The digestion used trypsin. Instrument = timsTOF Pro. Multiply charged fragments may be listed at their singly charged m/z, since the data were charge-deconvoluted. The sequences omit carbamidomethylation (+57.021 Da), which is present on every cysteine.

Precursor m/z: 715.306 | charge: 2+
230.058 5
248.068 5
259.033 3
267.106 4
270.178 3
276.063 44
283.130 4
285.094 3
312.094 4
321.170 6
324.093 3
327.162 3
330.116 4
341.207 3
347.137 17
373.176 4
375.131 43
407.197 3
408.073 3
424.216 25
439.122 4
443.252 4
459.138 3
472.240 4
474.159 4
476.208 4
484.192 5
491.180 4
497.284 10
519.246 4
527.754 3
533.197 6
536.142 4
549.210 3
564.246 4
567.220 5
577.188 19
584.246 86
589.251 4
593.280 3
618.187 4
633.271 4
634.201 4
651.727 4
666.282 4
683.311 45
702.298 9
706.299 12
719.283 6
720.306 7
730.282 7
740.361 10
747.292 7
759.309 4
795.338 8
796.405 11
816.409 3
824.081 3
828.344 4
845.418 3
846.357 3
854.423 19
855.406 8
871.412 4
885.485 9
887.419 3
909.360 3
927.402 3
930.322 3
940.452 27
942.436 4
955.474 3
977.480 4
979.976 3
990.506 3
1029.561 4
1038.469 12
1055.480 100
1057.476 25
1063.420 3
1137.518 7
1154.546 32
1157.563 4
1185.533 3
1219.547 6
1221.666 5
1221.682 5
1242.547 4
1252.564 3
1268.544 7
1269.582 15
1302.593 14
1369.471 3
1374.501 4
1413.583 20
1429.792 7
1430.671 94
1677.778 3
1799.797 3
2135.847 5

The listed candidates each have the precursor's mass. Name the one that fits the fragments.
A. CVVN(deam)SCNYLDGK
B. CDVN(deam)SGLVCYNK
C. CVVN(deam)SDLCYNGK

CDVN(deam)SGLVCYNK, choice B.

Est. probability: 99%
Annotated peaks:
ion	m/z
y3	424.22
y4	584.25
y5	683.31
y6	796.41
y8	940.45
y9	1055.48
y10	1154.55
y11	1269.58
b2	276.06
b3	375.13
b5	577.19
b6	634.20
b7	747.29
b8	846.36
y4-NH3	567.22
y5-NH3	666.28
y10-NH3	1137.52
b8-H2O	828.34
a2	248.07
a3	347.14
p-H2O++	706.30
int(GLV)	270.18